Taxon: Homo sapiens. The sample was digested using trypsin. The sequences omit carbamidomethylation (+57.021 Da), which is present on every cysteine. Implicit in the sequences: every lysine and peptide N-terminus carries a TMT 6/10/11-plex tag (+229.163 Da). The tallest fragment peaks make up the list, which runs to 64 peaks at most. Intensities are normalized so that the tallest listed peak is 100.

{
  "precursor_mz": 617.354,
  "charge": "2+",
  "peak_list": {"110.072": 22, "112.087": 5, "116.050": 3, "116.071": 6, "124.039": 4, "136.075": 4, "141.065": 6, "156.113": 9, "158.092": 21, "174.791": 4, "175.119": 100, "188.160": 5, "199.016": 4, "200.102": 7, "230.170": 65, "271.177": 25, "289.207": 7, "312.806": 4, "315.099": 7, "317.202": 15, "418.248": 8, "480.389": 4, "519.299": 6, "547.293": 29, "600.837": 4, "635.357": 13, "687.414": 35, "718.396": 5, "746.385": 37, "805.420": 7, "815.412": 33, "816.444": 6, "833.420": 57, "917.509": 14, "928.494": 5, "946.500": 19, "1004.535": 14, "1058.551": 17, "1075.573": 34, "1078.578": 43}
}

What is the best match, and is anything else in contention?
STEAQSLLR (confidence 99%)

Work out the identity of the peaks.
ion	m/z
imm. R-NH3	112.087
y1-NH3	158.092
y1	175.119
int(AQ)	200.102
whole tag	230.170
y2-NH3	271.177
a1	289.207
b1	317.202
b2	418.248
a3	519.299
b3	547.293
y6	687.414
a5	718.396
b5	746.385
a6	805.420
b6-H2O	815.412
y7	816.444
b6	833.420
y8	917.509
b7-H2O	928.494
b7	946.500

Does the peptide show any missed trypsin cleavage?
Count: 0.